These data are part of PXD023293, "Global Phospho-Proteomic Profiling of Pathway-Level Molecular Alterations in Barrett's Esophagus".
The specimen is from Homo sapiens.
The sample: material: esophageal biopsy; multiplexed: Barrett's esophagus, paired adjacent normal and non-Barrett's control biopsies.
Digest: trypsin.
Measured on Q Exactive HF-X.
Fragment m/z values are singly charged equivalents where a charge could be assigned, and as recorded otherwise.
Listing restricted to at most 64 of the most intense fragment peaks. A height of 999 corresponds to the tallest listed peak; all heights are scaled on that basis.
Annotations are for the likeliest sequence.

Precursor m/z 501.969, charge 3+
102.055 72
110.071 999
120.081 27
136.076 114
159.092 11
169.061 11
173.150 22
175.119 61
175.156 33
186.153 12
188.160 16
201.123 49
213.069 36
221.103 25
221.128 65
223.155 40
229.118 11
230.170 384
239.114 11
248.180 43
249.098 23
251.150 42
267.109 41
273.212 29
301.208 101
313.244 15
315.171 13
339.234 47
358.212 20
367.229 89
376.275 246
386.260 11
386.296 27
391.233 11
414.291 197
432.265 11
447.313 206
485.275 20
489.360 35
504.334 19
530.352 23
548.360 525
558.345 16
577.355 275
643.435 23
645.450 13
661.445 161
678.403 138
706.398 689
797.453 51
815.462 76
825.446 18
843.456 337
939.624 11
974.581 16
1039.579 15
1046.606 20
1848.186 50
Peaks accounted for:
Imm-E	102.055
Imm-H	110.071
Imm-Y	136.076
int. HL-CO	223.155
intact tag	230.170
int. EH-CO	239.114
int. EH-H2O	249.098
int. HL	251.150
int. EH	267.109
a1	273.212
b1	301.208
y1	376.275
a2	386.296
b2	414.291
y2	447.313
y3-H2O	530.352
y3	548.360
b3	577.355
y4-H2O	643.435
y4	661.445
a4	678.403
b4	706.398
a5	815.462
b5-H2O	825.446
b5	843.456
b7-H2O	1039.579
Interpretation: [TMT6plex]-ALYEHLTAK[TMT6plex] (99%)
PTMs: a TMT 6/10/11-plex tag on the N-terminus and a TMT 6/10/11-plex tag on K9
Molecular formula: C64[13C]8H116N14[15N]2O18
Theoretical neutral mass: 1502.8863 Da
Matched intensity: 84%
Cleavages seen: 8 of 8
Source protein: Leucine-rich PPR motif-containing protein, mitochondrial (LRPPRC, P42704)
Species: Homo sapiens